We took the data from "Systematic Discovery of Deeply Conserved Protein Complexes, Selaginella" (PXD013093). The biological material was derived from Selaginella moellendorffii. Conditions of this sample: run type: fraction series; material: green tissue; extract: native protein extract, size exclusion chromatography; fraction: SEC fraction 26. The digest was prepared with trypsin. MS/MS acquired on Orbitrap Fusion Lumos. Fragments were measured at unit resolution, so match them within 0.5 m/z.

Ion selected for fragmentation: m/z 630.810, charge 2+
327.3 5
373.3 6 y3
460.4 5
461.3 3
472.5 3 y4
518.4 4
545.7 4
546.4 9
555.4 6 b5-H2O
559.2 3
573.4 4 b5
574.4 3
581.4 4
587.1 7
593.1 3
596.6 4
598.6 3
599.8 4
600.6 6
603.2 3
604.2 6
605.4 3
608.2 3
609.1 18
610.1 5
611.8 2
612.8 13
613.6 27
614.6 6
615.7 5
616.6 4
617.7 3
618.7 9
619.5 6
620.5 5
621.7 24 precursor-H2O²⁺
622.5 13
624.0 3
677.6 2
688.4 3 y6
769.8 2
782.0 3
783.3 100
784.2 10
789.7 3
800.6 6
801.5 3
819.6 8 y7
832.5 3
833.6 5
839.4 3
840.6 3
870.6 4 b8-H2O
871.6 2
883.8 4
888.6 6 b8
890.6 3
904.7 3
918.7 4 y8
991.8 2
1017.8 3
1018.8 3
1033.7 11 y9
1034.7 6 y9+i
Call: VQDVMESVPEK, probability 0.99
Elemental formula: C53H89N13O20S; Matched intensity: 19%; Cleavages seen: 6 of 10; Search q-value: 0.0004; Species: Selaginella moellendorffii; Neutral mass: 1259.605 Da